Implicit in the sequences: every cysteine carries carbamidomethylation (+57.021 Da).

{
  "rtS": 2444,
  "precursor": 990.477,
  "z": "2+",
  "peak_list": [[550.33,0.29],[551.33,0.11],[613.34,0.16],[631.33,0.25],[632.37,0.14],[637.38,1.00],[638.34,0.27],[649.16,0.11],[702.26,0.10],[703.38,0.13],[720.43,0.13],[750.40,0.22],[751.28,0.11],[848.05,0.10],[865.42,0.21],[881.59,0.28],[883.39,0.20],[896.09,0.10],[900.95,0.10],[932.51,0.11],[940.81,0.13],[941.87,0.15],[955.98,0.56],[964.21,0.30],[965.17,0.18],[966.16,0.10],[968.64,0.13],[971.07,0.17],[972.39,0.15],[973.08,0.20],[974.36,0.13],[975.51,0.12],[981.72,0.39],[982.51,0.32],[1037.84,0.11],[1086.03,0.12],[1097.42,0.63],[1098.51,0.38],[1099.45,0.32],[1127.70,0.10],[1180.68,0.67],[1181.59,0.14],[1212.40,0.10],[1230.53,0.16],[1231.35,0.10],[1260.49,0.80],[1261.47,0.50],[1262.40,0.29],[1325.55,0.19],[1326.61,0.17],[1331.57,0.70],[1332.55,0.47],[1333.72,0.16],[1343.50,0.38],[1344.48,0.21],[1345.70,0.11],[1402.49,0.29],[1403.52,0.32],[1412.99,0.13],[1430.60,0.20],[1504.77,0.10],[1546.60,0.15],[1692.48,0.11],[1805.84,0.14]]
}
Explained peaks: 550.33 y4+, 637.38 y5+ +S, 750.40 y6+ +I, 881.59 y7+ +M, 982.51 y8+ +T, 1097.42 y9+ +D, 1260.49 y10+ +Y, 1331.57 y11+ +A, 1402.49 y12+ +A, 940.81 y16++, 649.16 b6+, 720.43 b7+ +A, 883.39 b8+ +Y, 1230.53 b11+ +DTM, 1343.50 b12+ +I, 1430.60 b13+ +S, 1805.84 b16+ +DFL, 631.33 b6-H2O+, 702.26 b7-H2O+, 865.42 b8-H2O+, 1212.40 b11-H2O+, 1325.55 b12-H2O+, 981.72 precursor-H2O++, 551.33 y4+ 13C, 638.34 y5+ 13C, 751.28 y6+ 13C, 1098.51 y9+ 13C, 1231.35 b11+ 13C, 1261.47 y10+ 13C, 1326.61 b12-H2O+ 13C, 1332.55 y11+ 13C, 1344.48 b12+ 13C
Peptide call: VFETTAAYDTMISDFLR
Match confidence: almost certain, 99%
Modifications: none; Molecular formula: C89H134N20O29S; Calculated monoisotopic mass: 1978.9346 Da; Explained intensity: 62%

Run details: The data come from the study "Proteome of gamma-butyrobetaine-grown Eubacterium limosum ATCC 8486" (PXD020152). Sample organism: Eubacterium limosum. Sample details: strain: ATCC 8486; genome: CP019962.1; material: cells; treatment: gamma-butyrobetaine as growth substrate; dose: 50 mM; medium: defined anaerobic low salt medium. For digestion, trypsin was used. The mass spectrometer used for acquisition was Orbitrap Fusion. Fragment tolerance: 0.5 m/z.